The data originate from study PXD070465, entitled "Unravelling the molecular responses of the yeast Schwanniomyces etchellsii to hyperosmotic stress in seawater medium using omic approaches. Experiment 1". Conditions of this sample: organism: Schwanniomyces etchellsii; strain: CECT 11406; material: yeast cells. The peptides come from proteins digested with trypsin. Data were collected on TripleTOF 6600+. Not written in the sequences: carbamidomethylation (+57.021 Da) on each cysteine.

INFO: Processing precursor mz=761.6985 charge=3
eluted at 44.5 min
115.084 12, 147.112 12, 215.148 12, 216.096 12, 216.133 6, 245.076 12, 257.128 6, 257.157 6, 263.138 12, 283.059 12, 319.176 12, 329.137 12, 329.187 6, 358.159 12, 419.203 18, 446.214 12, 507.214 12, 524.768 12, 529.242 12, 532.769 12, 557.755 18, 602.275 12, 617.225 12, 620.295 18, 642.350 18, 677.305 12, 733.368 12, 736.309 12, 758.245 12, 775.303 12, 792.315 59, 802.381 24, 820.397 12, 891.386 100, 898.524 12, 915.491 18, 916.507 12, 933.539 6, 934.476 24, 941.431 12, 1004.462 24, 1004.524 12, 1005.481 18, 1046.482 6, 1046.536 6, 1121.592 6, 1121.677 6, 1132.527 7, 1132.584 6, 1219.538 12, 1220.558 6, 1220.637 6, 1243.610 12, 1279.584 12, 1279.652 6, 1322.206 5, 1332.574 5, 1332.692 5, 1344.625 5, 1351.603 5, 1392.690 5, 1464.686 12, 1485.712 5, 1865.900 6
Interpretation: YVDELLSIMSQIVDNDESGR
Match probability: 99%
Elemental formula: C96H155N25O37S
Mass error: +0.0 ppm
Explained intensity: 46%
Backbone bonds with an ion: 11 of 19
Measured neutral mass: 2282.074 Da
Fragment matches:
| m/z | ion |
|---|---|
| 319.176 | y3 |
| 792.315 | y7 |
| 891.386 | y8 |
| 1004.462 | y9 |
| 1132.527 | y10 |
| 1219.538 | y11 |
| 263.138 | b2 |
| 507.214 | b4 |
| 620.295 | b5 |
| 733.368 | b6 |
| 820.397 | b7 |
| 1392.690 | b12 |
| 216.096 | y4-NH3 2+ |
| 557.755 | y10-H2O 2+ |
| 1332.574 | y12-H2O |
| 602.275 | b5-H2O |
| 915.491 | b8-H2O |
| 1046.536 | b9-H2O |
| 245.076 | int(DE) |
| 358.159 | int(DEL) |